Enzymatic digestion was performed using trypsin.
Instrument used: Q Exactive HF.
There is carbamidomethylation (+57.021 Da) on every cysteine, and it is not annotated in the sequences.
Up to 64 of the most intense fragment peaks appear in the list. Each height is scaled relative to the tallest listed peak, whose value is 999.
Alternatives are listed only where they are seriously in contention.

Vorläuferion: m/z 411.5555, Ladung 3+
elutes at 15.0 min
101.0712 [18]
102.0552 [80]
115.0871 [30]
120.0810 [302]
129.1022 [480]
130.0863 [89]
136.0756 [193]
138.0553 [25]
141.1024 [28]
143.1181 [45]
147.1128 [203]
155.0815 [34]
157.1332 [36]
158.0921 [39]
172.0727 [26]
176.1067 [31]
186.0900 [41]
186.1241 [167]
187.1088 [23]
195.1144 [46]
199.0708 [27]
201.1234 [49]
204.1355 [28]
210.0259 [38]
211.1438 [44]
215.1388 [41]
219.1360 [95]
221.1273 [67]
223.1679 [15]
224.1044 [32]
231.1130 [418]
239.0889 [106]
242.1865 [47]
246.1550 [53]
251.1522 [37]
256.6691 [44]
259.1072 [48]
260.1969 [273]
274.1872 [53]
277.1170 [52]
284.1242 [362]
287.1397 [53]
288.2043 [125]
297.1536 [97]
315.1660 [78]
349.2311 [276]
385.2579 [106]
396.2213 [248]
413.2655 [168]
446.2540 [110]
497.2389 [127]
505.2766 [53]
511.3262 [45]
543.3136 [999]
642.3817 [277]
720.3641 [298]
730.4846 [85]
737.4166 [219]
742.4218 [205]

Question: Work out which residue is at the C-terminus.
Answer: Lysine, K.

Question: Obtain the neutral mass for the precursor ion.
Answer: 1231.645 Da, calculated as (m/z − 1.00728) × 3.

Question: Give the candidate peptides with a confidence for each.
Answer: EFEGKVPADIK [firm, 99%]

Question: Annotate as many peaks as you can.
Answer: [(102.0552, "a1"), (120.0810, "Imm-F"), (129.1022, "y1-H2O"), (130.0863, "y1-NH3"), (147.1128, "y1"), (242.1865, "y2-H2O"), (259.1072, "b2-H2O"), (260.1969, "y2"), (277.1170, "b2"), (284.1242, "PAD internal"), (287.1397, "b5-H2O²⁺"), (297.1536, "EGK-H2O internal"), (315.1660, "EGK internal"), (543.3136, "y5"), (642.3817, "y6")]

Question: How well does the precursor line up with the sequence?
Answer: The error is -0.1 ppm, given a calculated m/z of 411.5556.

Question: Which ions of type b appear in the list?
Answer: b2.

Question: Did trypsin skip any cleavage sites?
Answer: Missed after K5; count 1.